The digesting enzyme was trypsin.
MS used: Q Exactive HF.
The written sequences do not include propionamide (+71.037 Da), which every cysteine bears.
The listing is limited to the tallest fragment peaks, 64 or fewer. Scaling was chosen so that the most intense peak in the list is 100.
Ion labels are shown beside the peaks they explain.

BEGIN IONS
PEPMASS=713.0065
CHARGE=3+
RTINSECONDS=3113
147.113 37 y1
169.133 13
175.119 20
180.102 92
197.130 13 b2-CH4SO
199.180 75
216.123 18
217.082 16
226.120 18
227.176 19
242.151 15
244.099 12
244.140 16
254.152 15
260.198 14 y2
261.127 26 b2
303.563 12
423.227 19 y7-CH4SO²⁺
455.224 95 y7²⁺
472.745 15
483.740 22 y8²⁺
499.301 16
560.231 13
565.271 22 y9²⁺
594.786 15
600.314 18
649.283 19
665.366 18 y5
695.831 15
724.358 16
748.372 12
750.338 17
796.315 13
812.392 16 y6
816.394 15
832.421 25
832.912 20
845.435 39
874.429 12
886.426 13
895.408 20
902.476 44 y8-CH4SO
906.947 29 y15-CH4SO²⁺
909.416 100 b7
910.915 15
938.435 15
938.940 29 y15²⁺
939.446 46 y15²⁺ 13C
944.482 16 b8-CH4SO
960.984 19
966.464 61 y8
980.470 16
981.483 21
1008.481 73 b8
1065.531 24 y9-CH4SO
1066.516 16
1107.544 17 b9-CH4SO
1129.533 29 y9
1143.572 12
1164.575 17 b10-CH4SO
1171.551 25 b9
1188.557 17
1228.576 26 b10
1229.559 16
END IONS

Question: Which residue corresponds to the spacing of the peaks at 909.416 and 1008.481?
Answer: The gap equals 99.065 and corresponds to valine (V), which has a residue mass of 99.068.

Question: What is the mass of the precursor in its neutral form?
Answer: It comes to 2135.998 Da, via (m/z − 1.00728) × 3.

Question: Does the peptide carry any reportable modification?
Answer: Affirmative: oxidation on M2 and oxidation on M12.

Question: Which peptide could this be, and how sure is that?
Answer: LM(ox)FDRTEVYGPM(ox)QNYLK
Probability: 99%

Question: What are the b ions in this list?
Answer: b2, b7, b8, b9 and b10.

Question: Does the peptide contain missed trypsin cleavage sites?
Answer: The number of missed sites is 1: after R5.